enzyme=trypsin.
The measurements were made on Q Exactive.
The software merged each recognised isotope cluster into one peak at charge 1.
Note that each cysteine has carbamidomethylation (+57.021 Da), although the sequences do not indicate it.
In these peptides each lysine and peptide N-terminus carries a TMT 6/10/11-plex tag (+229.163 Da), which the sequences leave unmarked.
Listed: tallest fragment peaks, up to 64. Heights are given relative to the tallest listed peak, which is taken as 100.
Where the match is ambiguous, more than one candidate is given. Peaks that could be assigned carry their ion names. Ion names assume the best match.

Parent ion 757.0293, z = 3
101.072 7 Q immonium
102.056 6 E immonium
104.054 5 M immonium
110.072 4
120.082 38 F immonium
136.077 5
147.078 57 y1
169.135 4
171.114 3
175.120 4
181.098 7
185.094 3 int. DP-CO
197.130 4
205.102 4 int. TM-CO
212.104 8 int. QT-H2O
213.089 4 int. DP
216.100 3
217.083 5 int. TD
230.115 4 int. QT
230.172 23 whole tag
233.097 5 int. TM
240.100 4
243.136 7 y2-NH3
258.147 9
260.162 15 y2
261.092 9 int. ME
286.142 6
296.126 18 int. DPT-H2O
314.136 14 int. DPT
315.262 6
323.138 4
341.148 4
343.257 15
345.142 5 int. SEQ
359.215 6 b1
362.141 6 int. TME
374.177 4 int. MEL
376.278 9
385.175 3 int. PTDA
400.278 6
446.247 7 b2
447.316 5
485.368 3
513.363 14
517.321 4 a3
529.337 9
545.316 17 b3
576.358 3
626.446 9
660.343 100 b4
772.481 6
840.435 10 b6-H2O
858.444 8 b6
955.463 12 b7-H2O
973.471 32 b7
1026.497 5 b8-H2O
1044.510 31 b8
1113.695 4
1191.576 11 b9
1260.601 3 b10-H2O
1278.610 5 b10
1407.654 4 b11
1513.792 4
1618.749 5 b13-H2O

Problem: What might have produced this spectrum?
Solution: ESVDPTDAFSEQTMELLQ 0.99